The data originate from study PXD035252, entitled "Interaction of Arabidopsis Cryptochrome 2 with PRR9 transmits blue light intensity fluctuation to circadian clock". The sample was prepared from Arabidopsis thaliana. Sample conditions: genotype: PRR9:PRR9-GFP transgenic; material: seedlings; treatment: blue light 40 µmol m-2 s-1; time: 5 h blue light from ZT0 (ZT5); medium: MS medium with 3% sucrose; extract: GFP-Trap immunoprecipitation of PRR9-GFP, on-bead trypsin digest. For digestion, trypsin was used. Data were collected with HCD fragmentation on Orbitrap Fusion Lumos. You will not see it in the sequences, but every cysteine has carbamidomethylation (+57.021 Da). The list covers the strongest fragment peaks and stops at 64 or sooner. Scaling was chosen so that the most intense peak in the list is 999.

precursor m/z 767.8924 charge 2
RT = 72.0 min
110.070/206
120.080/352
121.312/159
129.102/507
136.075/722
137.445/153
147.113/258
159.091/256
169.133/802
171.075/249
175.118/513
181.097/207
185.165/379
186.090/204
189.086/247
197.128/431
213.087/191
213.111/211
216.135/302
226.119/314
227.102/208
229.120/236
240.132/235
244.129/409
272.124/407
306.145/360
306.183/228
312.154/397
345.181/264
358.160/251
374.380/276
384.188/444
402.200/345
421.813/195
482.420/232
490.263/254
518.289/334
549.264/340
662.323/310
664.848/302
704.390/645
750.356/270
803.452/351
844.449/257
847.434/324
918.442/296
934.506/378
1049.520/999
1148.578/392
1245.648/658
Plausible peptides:
  TSTPVDMVSVGNSLK (confidence 99%)
PTMs: none
Calculated mass: 1533.7709 Da
Error: -0.4 ppm
Intensity explained: 40%
Bonds covered: 9 of 14
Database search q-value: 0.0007
Measured neutral mass: 1533.770 Da
Matched peaks:
110.070/206 = unassigned
120.080/352 = unassigned
121.312/159 = unassigned
129.102/507 = y1-18
136.075/722 = unassigned
137.445/153 = unassigned
147.113/258 = y1
159.091/256 = unassigned
169.133/802 = unassigned
171.075/249 = b2-18
175.118/513 = unassigned
181.097/207 = unassigned
185.165/379 = unassigned
186.090/204 = unassigned
189.086/247 = b2
197.128/431 = unassigned
213.087/191 = unassigned
213.111/211 = unassigned
216.135/302 = unassigned
226.119/314 = internal SVG-18
227.102/208 = unassigned
229.120/236 = unassigned
240.132/235 = unassigned
244.129/409 = internal SVG
272.124/407 = b3-18
306.145/360 = unassigned
306.183/228 = unassigned
312.154/397 = internal PVD
345.181/264 = unassigned
358.160/251 = unassigned
374.380/276 = unassigned
384.188/444 = unassigned
402.200/345 = unassigned
421.813/195 = unassigned
482.420/232 = unassigned
490.263/254 = unassigned
518.289/334 = y5
549.264/340 = unassigned
662.323/310 = unassigned
664.848/302 = y13-18(2+)
704.390/645 = y7
750.356/270 = unassigned
803.452/351 = y8
844.449/257 = unassigned
847.434/324 = unassigned
918.442/296 = unassigned
934.506/378 = y9
1049.520/999 = y10
1148.578/392 = y11
1245.648/658 = y12